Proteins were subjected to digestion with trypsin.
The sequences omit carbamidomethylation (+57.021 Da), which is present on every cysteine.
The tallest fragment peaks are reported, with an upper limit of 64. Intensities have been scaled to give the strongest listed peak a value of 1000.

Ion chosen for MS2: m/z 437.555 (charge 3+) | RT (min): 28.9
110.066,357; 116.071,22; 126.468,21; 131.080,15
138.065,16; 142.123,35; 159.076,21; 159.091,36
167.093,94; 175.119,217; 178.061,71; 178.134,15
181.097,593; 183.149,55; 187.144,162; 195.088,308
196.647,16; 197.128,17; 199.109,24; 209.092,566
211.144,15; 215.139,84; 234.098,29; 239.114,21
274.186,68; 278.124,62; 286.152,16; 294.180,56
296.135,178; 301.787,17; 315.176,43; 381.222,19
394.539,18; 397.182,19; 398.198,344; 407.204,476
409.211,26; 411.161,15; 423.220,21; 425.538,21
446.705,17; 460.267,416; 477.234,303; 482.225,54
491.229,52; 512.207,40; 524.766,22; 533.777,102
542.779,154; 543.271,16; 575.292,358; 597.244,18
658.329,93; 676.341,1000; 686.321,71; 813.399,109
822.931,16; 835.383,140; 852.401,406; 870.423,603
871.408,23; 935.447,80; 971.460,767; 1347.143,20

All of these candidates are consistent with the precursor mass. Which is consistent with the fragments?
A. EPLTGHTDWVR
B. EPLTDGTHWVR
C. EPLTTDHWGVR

Final answer: A, EPLTGHTDWVR. Matches (b and y ions) = 10 for A, 6 for B and 5 for C.

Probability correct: 99%
Fragment ions: 131.080: TG-CO internal | 159.076: TG internal | 159.091: immonium W | 167.093: GH-CO internal | 175.119: y(1) | 183.149: PL-CO internal | 187.144: LT-CO internal | 195.088: GH internal | 197.128: LT-H2O internal | 199.109: a(2) | 209.092: b(2)-H2O | 211.144: PL internal | 215.139: LT internal | 239.114: HT internal | 274.186: y(2) | 278.124: TGH-H2O internal | 286.152: WV internal | 296.135: TGH internal | 394.539: y(10)^3 | 397.182: TGHT internal | 398.198: y(6)-H2O^2 | 407.204: y(6)^2 | 411.161: GHTD internal | 423.220: b(4)-H2O | 460.267: y(3) | 477.234: y(8)-H2O^2 | 533.777: y(9)-H2O^2 | 542.779: y(9)^2 | 575.292: y(4) | 658.329: y(5)-H2O | 676.341: y(5) | 813.399: y(6) | 870.423: y(7) | 971.460: y(8)